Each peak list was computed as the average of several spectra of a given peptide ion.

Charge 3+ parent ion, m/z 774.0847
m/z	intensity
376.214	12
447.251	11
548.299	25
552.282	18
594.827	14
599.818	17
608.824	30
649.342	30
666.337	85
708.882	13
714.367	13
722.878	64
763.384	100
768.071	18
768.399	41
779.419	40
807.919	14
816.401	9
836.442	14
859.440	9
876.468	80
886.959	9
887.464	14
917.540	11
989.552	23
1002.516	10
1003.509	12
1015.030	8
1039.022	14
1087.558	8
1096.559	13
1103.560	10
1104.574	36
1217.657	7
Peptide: KYGAKPDIETLDILNTTATQK, 99%
Mods: none; Elemental formula: C102H170N26O35; Intensity explained: 88%; Bonds covered: 13 of 20; Order taken from the database: G3-E9, T19-Q20
Interpreted peaks:
ion	m/z
y7	763.384
b12++	666.337
y8	876.468
b13++	722.878
p-NH3+++	768.399
b14++	779.419
y10	1104.574
y6	649.342
b11++	608.824
y9	989.552
p-H2O+++	768.071
b10++	552.282
b11-H2O++	599.818
b16++ isotope	887.464
b15++	836.442
b13-NH3++	714.367
y20++	1096.559
y3	376.214
b9 isotope	1003.509
y4	447.251
b9	1002.516
b10	1103.560
b16++	886.959
y8-NH3	859.440
y19++	1015.030
b20++	1087.558
y11	1217.657

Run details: This sample is of Zea mays origin. Note that fragmentation was by CID.